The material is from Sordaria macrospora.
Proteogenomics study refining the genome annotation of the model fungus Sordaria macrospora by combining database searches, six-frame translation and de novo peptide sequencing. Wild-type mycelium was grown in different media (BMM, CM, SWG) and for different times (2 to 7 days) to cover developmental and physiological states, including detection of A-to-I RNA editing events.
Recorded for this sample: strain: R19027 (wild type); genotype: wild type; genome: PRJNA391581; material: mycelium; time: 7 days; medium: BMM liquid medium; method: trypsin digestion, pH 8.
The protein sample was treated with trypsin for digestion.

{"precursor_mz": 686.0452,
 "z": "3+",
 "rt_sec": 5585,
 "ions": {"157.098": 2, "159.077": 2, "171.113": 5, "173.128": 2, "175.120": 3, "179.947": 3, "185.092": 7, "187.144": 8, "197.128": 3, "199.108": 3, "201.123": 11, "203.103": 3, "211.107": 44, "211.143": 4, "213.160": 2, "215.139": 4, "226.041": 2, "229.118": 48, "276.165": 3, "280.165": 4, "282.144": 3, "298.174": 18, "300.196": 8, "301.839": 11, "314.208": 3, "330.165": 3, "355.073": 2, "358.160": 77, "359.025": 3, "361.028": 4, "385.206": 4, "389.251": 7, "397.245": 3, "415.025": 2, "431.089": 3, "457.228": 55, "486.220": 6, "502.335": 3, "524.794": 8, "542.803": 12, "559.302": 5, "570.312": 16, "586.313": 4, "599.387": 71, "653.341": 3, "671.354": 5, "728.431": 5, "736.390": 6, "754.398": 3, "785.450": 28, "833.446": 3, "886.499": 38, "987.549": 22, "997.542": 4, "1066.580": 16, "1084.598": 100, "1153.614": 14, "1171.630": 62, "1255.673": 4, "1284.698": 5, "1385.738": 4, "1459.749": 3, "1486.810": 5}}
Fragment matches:
157.098,int. SP-CO
159.077,int. TG
171.113,int. PT-CO
175.120,y1
185.092,int. SP
187.144,int. IT-CO
197.128,int. IT-H2O
199.108,int. PT
201.123,a2
203.103,int. TT
211.107,b2-H2O
211.143,int. PI
213.160,int. VI
215.139,int. IT
229.118,b2
276.165,y2
280.165,int. ISP-H2O
298.174,int. ISP
300.196,y5++
314.208,int. VIT
330.165,a3
358.160,b3
389.251,y3
457.228,b4
486.220,int. PTTGE
502.335,y4
542.803,y10++
570.312,b5
586.313,y11++
599.387,y5
671.354,b6
728.431,y6
754.398,b7-H2O
785.450,y7
886.499,y8
987.549,y9
1066.580,y10-H2O
1084.598,y10
1153.614,y11-H2O
1171.630,y11
1486.810,y14
Potential peptides:
* (ac)-SVEVITTISPTTGEPIITR, very strong
Modifications: acetylation on the N-terminus
Formula: C90H154N22O32
Calculated monoisotopic mass: 2055.1100 Da
Share of listed intensity explained: 89%
Organism: Sordaria macrospora
Measured neutral mass: 2055.114 Da